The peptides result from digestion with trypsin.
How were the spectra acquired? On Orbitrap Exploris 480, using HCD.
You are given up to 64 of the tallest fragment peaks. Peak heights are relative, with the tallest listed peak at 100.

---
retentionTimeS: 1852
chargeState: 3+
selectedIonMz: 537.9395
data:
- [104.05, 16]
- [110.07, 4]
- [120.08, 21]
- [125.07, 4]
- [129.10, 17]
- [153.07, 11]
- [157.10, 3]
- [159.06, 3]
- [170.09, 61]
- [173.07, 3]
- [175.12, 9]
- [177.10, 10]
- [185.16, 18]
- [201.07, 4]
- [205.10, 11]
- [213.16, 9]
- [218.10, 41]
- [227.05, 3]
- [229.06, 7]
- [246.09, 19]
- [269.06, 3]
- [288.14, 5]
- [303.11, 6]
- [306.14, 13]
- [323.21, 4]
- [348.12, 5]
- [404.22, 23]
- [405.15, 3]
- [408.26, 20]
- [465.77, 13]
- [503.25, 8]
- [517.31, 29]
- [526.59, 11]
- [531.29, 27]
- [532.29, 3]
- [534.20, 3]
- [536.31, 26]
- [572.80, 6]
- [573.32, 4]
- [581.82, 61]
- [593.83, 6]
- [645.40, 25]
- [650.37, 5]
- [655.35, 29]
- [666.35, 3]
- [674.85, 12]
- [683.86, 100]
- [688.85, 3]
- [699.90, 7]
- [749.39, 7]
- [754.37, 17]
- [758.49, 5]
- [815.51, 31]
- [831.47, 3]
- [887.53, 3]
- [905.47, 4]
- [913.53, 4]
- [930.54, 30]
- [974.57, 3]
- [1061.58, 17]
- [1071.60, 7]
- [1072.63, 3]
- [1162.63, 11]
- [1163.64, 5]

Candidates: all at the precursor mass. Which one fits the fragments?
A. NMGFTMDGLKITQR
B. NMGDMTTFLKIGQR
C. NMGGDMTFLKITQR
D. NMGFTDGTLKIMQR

A - NMGFTMDGLKITQR. Match counts for b and y ions: 19 for A, 6 for B, 11 for C and 10 for D.

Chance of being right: 0.99
Peaks accounted for: 104.05 [immonium M] | 120.08 [immonium F] | 175.12 [y1] | 177.10 [internal GF-CO] | 205.10 [internal GF] | 218.10 [a2] | 229.06 [b2-NH3] | 246.09 [b2] | 288.14 [internal GFT-H2O] | 303.11 [b3] | 306.14 [internal GFT] | 323.21 [y5++] | 348.12 [internal TMD] | 404.22 [y3] | 408.26 [y7++] | 465.77 [y8++] | 517.31 [y4] | 531.29 [y9++] | 534.20 [b5-NH3] | 581.82 [y10++] | 645.40 [y5] | 655.35 [y11++] | 674.85 [y12-H2O++] | 683.86 [y12++] | 749.39 [y13++] | 758.49 [y6] | 815.51 [y7] | 930.54 [y8] | 1061.58 [y9] | 1162.63 [y10]